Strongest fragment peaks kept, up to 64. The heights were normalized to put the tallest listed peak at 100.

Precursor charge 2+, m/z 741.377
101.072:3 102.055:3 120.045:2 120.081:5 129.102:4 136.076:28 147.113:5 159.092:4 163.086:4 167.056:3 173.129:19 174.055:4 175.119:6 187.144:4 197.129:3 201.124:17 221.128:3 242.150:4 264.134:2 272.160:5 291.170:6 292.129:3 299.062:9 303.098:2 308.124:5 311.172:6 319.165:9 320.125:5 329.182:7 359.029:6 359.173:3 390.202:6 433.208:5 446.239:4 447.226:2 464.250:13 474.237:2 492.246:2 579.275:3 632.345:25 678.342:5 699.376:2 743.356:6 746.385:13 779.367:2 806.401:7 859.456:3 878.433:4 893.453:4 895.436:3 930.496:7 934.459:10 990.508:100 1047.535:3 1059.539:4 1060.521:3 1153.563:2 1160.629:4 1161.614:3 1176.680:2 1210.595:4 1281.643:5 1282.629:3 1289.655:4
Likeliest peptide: SLAGYPFNPC[Propionamide]LTK (uncertain)
Interpreted peaks:
ion	m/z
Imm-F	120.081
y1-18	129.102
Imm-Y	136.076
y1	147.113
a2	173.129
b2	201.124
int. LAG	242.150
b3	272.160
int. AGY	292.129
b4-18	311.172
b4	329.182
int. PFN	359.173
a5	464.250
b5-18	474.237
b5	492.246
y5	632.345
int. PFNPC[Propionamide]L	743.356
y6	746.385
y7	893.453
y8	990.508
y9	1153.563
y10	1210.595

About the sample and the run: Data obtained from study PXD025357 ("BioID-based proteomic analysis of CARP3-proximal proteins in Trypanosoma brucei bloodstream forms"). The sample under study is from Trypanosoma brucei. Experimental condition: material: cells; time: bloodstream form. The protein sample was treated with trypsin for digestion. Instrument | Q Exactive. Fragments with a clear isotope pattern were recalculated as singly charged ions.